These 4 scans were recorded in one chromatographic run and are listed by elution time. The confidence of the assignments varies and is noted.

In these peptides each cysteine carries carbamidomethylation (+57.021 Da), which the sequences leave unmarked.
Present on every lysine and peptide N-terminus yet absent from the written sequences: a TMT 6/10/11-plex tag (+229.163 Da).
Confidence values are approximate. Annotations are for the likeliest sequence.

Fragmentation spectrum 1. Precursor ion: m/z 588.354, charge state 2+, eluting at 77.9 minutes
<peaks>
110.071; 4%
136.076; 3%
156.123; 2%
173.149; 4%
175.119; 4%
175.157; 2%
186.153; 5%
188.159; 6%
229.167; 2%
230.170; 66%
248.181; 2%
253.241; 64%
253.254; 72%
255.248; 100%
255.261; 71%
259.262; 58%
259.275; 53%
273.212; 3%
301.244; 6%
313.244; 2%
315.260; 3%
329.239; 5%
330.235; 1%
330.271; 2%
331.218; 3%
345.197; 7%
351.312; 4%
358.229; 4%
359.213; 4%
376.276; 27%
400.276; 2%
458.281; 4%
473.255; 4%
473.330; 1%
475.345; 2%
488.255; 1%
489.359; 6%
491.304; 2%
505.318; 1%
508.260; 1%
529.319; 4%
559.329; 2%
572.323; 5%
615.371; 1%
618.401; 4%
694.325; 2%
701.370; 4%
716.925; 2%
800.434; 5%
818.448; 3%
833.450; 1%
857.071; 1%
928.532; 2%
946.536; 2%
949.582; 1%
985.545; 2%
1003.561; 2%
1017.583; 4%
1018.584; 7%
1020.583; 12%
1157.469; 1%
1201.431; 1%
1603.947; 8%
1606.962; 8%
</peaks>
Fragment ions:
230.170  intact tag
345.197  b1
376.276  y1
473.255  b3
491.304  y2
572.323  b4
800.434  b6
Ranked matches: {"DGAVIDK": "70%", "none of these": "30%"}

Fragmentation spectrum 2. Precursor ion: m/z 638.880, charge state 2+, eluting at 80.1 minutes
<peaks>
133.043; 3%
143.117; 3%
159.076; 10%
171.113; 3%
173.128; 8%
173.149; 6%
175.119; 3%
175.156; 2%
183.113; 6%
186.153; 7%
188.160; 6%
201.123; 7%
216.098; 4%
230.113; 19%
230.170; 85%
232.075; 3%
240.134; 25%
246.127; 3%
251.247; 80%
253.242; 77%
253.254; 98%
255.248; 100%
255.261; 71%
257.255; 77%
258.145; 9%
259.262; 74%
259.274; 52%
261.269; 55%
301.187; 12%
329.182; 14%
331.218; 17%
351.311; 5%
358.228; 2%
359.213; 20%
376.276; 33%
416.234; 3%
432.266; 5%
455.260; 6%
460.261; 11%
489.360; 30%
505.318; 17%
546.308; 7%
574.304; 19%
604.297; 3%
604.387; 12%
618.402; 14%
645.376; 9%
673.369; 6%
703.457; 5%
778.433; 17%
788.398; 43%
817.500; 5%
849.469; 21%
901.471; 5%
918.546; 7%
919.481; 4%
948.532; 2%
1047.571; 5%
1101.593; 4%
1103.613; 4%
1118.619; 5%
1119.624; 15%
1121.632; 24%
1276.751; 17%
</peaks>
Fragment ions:
230.170  intact tag
331.218  a1
359.213  b1
376.276  y1
432.266  a2
460.261  b2
489.360  y2
546.308  a3
574.304  b3
604.387  y3
645.376  a4
673.369  b4
703.457  y4
788.398  b5
817.500  y5
918.546  y6
1276.751  precursor
Ranked matches: {"ETNVDLK": "90%"}
Theoretical neutral mass: 1275.7440 Da; Matched intensity: 25%; Cleavages seen: 6 of 6; From protein: Syntaxin-7 (MGAL_10B058403, A0A8B6EA65); Protein positions: 83-89

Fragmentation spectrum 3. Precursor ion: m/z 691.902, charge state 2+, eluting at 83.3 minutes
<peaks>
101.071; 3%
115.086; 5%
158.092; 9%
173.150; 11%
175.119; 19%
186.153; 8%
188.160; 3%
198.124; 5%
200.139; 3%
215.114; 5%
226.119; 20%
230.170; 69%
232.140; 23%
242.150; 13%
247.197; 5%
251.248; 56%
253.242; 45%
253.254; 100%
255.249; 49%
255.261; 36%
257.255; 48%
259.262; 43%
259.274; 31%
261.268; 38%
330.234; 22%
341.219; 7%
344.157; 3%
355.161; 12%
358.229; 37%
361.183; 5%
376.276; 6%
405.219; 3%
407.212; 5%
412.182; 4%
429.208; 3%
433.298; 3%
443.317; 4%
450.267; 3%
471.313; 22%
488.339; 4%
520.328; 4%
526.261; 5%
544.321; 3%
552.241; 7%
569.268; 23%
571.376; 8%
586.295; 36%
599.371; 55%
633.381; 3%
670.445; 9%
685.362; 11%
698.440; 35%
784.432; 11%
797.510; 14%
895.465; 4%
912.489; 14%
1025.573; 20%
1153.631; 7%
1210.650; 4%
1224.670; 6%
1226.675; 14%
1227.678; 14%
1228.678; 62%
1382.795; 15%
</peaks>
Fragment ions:
101.071  imm Q
158.092  y1-NH3
175.119  y1
230.170  intact tag
330.234  a1
341.219  LIN internal
358.229  b1
405.219  y3-H2O
443.317  a2
471.313  b2
569.268  y4-NH3
586.295  y4
670.445  a4
685.362  y5
698.440  b4
797.510  b5
895.465  y7-NH3
912.489  y7
1025.573  y8
1382.795  precursor
Ranked matches: {"QLINVYFTR": "65%", "none of these": "35%"}

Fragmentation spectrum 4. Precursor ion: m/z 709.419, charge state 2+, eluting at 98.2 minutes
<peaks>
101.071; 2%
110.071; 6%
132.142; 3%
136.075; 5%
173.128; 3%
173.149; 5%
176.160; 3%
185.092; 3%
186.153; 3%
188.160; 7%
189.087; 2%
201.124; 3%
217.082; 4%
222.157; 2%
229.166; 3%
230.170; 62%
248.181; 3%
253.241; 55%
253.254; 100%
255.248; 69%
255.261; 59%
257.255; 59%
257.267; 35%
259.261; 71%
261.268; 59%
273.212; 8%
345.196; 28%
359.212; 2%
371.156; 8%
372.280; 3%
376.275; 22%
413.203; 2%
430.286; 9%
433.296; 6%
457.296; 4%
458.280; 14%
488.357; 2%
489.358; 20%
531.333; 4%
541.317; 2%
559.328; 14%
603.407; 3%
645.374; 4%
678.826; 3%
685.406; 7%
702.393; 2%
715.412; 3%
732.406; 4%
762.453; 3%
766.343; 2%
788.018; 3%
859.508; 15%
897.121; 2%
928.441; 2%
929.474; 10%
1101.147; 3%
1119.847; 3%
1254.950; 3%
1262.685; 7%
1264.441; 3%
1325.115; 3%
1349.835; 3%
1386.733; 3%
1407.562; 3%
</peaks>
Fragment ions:
230.170  intact tag
345.196  b1
376.275  y1
430.286  a2
458.280  b2
489.358  y2
531.333  a3
541.317  b3-H2O
559.328  b3
762.453  y5
859.508  y6
929.474  b7
Ranked matches: {"DLTPSADIK": "75%", "none of these": "25%"}

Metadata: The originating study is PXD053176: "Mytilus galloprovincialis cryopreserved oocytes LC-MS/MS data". The sample analysed here came from Mytilus galloprovincialis. Conditions of this sample: material: oocytes; multiplexed conditions: seawater control, DMSO 1.5 M, ethylene glycol 1.5 M, each cryoprotectant with flash freezing or monitored slow freezing; fraction: 3. Digestion: trypsin. Instrument: LTQ Orbitrap Elite.